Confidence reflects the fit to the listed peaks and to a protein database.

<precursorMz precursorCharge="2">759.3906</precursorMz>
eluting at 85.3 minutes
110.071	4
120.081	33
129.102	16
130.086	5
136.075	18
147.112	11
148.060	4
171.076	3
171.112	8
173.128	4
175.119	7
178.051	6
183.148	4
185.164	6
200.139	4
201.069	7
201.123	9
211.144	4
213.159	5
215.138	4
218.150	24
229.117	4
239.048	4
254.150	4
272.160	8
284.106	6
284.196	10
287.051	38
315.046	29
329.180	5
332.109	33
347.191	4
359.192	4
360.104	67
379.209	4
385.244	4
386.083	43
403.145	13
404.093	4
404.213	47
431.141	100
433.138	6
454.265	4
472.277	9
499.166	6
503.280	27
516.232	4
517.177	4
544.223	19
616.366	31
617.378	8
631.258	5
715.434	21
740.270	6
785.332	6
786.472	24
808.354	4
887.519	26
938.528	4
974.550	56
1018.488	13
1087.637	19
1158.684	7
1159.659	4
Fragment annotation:
y1 +K 147.112
y2 +A 218.150
y3 +E 347.191
y4 +G 404.213
y5 +V 503.280
y6 +L 616.366
y7 +V 715.434
y8 +A 786.472
y9 +T 887.519
y10 +S 974.550
y11 +L 1087.637
b2 +C[+125.0477]M 360.104
b3 +A 431.141
b4 +L 544.223
b5 +S 631.258
y1-H2O 129.102
y1-NH3 130.086
y2-H2O 200.139
y2-NH3 201.123
y3-H2O 329.180
b7-H2O 785.332
a1 201.069
a2 332.109
a3 403.145
a4 516.232
internal AV 171.112
internal VL-CO 185.164
internal VL 213.159
internal ALS-H2O 254.150
internal ALS 272.160
internal AVL 284.196
internal STAV 359.192
internal TAVL 385.244
Sequence: C[+125.0477]MALSTAVLVGEAK
Probability correct: 99%
Modified residues: N-ethylmaleimide on C1 | Calculated monoisotopic mass: 1516.7629 Da | Intensity explained: 68% | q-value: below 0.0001 | Protein match: Methylmalonate-semialdehyde/malonate-semialdehyde dehydrogenase [acylating], mitochondrial (Aldh6a1, Q02253) | Residues: 317-330 | Order taken from the database: C1-M2

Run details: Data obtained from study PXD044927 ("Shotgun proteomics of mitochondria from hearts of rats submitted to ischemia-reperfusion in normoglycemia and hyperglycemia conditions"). Sample source (organism): Rattus norvegicus. Experimental condition: material: cardiac mitochondria; treatment: ex vivo ischemia-reperfusion; medium: hyperglycemic Krebs-Henseleit buffer. The peptides come from proteins digested with trypsin. Run on Q Exactive HF.